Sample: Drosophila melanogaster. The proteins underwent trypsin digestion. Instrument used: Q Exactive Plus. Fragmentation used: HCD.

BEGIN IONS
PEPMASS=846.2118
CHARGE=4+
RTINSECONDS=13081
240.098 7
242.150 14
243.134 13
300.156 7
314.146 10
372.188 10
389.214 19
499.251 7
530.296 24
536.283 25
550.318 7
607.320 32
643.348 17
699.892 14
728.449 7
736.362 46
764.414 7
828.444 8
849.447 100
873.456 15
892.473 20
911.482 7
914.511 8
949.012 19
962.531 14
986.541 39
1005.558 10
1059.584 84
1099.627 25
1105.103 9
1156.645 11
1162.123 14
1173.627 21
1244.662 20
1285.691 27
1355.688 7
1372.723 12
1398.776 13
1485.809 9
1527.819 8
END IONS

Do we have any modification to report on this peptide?
No modifications to list.

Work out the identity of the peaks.
389.214,y4
536.283,y5 +F
607.320,y6 +A
736.362,y7 +E
849.447,y8 +L
962.531,y9 +I
1059.584,y10 +P
530.296,y10++
1173.627,y11 +N
1244.662,y12 +A
1372.723,y13 +Q
1485.809,y14 +L
372.188,b5
873.456,b10
986.541,b11 +L
1099.627,b12 +I
550.318,b12++
1156.645,b13 +G
1285.691,b14 +E
643.348,b14++
1398.776,b15 +L
699.892,b15++
1527.819,b16 +E
764.414,b16++
828.444,b17++ +Q
892.473,b18++ +Q
949.012,b19++ +L
1005.558,b20++ +L
1105.103,b22++ +QA
1162.123,b23++ +N
1355.688,y13-NH3
242.150,int(QL)
243.134,int(EL)
300.156,int(IGE)
314.146,int(QAN)
499.251,int(LEQQ)

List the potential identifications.
GSGAVPHPAVLIGELEQQLLQANPILEAFGNAK (confidence 99%)

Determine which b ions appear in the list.
b5, b10, b11, b12, b13, b14, b15, b16, b17, b18, b19, b20, b22 and b23.